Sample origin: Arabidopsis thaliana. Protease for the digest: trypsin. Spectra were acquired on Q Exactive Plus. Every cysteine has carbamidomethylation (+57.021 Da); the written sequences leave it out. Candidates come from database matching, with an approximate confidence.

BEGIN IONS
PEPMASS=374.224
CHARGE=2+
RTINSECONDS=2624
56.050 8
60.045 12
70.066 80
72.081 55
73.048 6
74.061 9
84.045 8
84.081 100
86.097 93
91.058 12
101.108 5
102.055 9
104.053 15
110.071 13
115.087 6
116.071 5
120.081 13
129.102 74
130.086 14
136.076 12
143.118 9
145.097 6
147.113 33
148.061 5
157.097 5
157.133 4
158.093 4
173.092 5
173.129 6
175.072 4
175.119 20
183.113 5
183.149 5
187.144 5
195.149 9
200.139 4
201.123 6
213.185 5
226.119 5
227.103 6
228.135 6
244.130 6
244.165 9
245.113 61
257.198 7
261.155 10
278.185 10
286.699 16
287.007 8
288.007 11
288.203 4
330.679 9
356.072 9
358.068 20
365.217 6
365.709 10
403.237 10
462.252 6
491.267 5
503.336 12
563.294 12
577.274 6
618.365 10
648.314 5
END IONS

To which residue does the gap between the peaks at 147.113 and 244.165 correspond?
Here the gap is 97.052, a match for proline (P) with its residue mass of 97.053.

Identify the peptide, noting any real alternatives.
TVGVFPK
Confidence: high, 85%
Alternative assignments: none

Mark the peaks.
84.081 (immonium K-NH3) | 70.066 (immonium P) | 129.102 (y1-H2O) | 72.081 (immonium V) | 147.113 (y1) | 130.086 (y1-NH3) | 120.081 (immonium F) | 365.709 (precursor-NH3++) | 403.237 (int. VGVF) | 74.061 (a1) | 244.165 (y2) | 201.123 (b2) | 173.129 (a2) | 365.217 (precursor-H2O++) | 183.113 (b2-H2O) | 101.108 (immonium K)

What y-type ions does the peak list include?
y1 and y2.

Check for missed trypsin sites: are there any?
Count: 0.

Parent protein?
ABC transporter G family member 7 (ABCG7, Q9ZU35), residues 462 to 468; the same sequence is also encoded elsewhere (other genes: 4).

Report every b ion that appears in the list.
b2.